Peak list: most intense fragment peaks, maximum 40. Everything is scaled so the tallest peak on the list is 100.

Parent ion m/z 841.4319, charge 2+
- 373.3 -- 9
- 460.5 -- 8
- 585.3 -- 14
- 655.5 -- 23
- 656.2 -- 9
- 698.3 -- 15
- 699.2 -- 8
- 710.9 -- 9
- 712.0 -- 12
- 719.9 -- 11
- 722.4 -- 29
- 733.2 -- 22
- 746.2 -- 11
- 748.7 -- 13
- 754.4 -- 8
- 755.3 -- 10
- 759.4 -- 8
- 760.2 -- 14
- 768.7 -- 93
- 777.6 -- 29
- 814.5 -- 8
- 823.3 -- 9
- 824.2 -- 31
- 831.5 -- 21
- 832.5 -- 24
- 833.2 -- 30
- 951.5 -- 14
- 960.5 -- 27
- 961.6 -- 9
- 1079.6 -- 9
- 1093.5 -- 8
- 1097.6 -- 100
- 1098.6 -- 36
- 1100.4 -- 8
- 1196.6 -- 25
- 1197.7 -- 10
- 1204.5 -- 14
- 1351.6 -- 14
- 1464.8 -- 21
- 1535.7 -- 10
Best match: WGELVHENKEELAK (99%)
Mods: none | Formula: C75H116N20O24 | Error: +1.3 ppm | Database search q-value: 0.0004
Assignments: 1097.6 (y9); 768.7 (b13 2+); 1098.6 (y9 isotope); 722.4 (b6); 960.5 (y8); 1196.6 (y10); 832.5 (precursor-H2O 2+); 655.5 (y11 2+); 831.5 (y7); 1464.8 (b12); 585.3 (b5); 1351.6 (b11); 1204.5 (b10-H2O); 748.7 (y13 2+); 719.9 (y12 2+); 1535.7 (b13); 1197.7 (y10 isotope); 373.3 (b3); 961.6 (y8 isotope); 1079.6 (y9-H2O); 814.5 (y7-NH3); 460.5 (y4); 1093.5 (b9)

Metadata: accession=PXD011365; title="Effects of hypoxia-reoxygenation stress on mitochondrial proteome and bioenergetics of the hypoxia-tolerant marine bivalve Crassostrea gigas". The biological source of the sample is Magallana gigas. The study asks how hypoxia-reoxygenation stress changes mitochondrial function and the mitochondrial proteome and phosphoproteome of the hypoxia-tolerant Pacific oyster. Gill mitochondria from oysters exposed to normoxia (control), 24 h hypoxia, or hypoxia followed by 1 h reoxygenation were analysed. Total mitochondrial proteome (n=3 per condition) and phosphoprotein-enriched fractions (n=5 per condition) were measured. Sample details: material: gill mitochondria. Digestion was done with trypsin. Note that fragmentation was by CID. Fragments were measured at unit resolution, so match them within 0.5 m/z.